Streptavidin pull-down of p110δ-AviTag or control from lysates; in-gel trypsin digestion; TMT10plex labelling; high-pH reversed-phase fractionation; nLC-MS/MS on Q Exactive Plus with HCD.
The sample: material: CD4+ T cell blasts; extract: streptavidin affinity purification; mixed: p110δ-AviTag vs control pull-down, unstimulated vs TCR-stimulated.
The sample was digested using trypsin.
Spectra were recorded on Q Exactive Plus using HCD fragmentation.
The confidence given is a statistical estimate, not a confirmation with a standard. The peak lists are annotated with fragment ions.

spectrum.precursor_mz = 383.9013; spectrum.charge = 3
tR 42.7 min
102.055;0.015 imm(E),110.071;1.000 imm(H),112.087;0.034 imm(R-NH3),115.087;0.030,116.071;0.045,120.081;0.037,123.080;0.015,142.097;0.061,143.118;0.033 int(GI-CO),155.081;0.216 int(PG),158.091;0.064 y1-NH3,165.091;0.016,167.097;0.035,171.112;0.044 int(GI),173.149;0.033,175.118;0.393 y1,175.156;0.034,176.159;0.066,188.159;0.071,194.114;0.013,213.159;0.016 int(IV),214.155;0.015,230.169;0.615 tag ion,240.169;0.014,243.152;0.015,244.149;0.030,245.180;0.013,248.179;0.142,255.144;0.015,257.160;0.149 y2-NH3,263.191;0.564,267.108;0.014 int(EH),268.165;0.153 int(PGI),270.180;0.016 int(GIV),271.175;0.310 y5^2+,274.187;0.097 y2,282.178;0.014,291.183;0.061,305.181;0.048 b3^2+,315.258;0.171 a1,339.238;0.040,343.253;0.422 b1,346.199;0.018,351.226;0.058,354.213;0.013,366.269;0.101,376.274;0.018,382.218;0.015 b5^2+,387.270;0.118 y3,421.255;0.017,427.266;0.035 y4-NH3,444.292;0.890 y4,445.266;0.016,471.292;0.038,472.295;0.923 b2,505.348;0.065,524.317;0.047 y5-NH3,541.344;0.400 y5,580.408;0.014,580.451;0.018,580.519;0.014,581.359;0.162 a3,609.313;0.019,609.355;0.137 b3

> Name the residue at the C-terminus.
Residue: arginine (R).

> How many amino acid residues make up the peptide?
The peptide is 8 residues long.

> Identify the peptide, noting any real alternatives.
[TMT6plex]-LEHPGIVR (99%)

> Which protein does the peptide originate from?
Eukaryotic translation initiation factor 2-alpha kinase 3 (Eif2ak3, Q9Z2B5), residues 642 to 649.

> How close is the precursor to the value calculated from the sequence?
m/z (calc) = 383.9029; error = -4.2 ppm.

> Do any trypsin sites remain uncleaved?
Zero missed sites.

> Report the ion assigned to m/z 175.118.
Peak m/z 175.118 -> y1: the last residue (R), charge 1+.